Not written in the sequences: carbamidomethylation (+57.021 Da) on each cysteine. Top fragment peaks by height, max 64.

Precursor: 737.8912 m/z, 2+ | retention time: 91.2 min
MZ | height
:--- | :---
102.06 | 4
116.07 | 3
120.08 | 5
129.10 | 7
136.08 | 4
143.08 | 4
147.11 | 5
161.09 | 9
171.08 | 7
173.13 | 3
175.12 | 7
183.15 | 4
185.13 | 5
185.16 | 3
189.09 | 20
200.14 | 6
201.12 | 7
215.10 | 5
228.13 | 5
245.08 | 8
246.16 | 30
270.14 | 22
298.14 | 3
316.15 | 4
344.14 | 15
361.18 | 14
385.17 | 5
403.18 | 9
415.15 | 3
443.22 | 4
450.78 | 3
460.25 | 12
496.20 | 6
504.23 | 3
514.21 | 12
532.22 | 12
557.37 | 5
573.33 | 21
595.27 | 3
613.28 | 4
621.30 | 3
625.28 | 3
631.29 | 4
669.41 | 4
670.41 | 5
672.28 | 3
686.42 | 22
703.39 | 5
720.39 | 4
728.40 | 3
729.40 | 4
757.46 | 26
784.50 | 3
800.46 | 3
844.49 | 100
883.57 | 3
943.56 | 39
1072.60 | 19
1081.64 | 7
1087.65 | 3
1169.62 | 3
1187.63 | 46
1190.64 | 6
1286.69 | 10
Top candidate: STVDEVSALLVDAR
Estimated probability: 0.99
Modified residues: none; Theoretical neutral mass: 1473.7675 Da; Mass error: +0.2 ppm; Explained intensity: 80%; Cleavages seen: 12 of 13; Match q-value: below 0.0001; Measured neutral mass: 1473.768 Da; Order not fixed by the main ion series: S1-T2
Fragment ions: 844.49 is y8, 1187.63 is y11, 943.56 is y9, 246.16 is y2, 757.46 is y7, 270.14 is b3-H2O, 686.42 is y6, 573.33 is y5, 189.09 is b2, 1072.60 is y10, 344.14 is VDE internal, 361.18 is y3, 460.25 is y4, 514.21 is b5-H2O, 532.22 is b5, 1286.69 is y12, 403.18 is b4, 161.09 is a2, 245.08 is DE internal, 175.12 is y1, 171.08 is b2-H2O, 201.12 is TV internal, 215.10 is VD internal, 185.13 is AL internal, 385.17 is b4-H2O, 613.28 is b6-H2O, 316.15 is TVD internal, 443.22 is VDEV internal, 631.29 is b6, 102.06 is immonium E, 173.13 is TV-CO internal, 298.14 is TVD-H2O internal, 504.23 is a5, 1169.62 is y11-H2O

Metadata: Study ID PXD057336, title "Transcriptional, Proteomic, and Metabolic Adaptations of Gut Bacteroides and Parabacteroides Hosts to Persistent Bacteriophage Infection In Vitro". The digest was prepared with trypsin. Instrument used: Orbitrap Exploris 480. Fragmentation used: HCD.